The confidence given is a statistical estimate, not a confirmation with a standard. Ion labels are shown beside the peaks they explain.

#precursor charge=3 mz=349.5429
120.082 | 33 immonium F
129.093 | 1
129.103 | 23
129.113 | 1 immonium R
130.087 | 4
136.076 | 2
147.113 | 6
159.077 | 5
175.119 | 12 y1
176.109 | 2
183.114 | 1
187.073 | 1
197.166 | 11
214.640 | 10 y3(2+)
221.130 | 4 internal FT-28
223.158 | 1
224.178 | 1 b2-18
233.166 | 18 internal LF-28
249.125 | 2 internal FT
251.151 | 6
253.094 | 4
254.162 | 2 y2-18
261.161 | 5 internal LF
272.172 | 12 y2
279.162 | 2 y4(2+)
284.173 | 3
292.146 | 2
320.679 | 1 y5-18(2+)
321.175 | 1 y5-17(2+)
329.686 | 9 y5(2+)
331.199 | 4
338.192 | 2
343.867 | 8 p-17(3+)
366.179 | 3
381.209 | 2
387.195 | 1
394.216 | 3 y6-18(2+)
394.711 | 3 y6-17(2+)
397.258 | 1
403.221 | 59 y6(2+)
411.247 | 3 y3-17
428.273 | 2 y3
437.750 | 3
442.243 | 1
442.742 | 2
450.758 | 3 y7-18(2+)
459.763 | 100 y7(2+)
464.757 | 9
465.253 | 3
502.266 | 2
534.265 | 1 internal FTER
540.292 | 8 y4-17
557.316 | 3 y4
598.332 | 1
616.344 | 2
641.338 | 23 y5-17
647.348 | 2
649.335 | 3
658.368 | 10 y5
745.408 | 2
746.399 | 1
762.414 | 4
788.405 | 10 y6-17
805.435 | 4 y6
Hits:
* KLFTERPR (confident, 99%)
Modifications: none
Elemental formula: C47H79N15O12
Monoisotopic mass: 1045.6033 Da
Precursor mass error: +3.4 ppm
Explained intensity: 75%

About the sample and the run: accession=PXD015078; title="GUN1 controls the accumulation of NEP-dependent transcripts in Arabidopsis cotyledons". The sample is from Arabidopsis thaliana. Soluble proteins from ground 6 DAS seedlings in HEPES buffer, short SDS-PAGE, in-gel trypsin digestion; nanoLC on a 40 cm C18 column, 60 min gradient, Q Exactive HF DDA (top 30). Sample details: strain: Col-0; genotype: wild type; material: seedlings (cotyledons); treatment: none (no lincomycin); time: 6 days after sowing; extract: soluble protein fraction. Digested with trypsin.